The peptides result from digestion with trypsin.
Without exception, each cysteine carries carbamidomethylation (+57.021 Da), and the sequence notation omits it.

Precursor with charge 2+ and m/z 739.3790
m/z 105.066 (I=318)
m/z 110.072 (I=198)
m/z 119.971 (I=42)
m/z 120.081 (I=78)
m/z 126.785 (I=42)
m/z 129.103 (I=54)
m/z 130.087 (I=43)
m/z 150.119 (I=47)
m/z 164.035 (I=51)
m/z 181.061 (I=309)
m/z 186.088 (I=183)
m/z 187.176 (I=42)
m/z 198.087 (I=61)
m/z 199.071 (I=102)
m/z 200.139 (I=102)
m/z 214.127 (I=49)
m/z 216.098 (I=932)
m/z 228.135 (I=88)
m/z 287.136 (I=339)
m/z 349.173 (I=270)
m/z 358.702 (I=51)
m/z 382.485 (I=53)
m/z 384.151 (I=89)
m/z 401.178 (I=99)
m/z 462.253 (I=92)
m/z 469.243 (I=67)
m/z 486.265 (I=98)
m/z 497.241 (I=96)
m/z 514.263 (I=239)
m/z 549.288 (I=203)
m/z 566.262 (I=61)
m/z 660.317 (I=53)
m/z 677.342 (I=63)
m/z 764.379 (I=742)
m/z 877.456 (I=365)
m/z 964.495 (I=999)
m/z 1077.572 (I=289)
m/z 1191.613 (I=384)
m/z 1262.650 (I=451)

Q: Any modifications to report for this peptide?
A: Modifications to report: none.

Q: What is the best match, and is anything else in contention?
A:
1. SQANLSISQSLSDK, very strong, 99%

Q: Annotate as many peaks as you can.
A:
* 129.103 = y1-H2O
* 130.087 = y1-NH3
* 186.088 = internal-AN
* 198.087 = b2-H2O
* 199.071 = b2-NH3
* 200.139 = internal-NL-CO
* 216.098 = b2
* 228.135 = internal-NL
* 287.136 = b3
* 349.173 = y3
* 384.151 = b4-NH3
* 401.178 = b4
* 462.253 = y4
* 486.265 = a5
* 497.241 = b5-NH3
* 514.263 = b5
* 549.288 = y5
* 660.317 = y6-NH3
* 677.342 = y6
* 764.379 = y7
* 877.456 = y8
* 964.495 = y9
* 1077.572 = y10
* 1191.613 = y11
* 1262.650 = y12

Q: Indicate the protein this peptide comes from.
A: Membrane protein (AA977_01230, A0A1A9HD19, Helicobacter pylori), residues 297 to 310; it is shared, with other genes numbering 15.

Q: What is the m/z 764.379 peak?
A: The ion at m/z 764.379 is y7, corresponding to the last 7 residues (SQSLSDK), charge 1+.

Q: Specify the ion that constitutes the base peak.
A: m/z 964.495 is labelled y9, which refers to the last 9 residues (SISQSLSDK), charge 1+.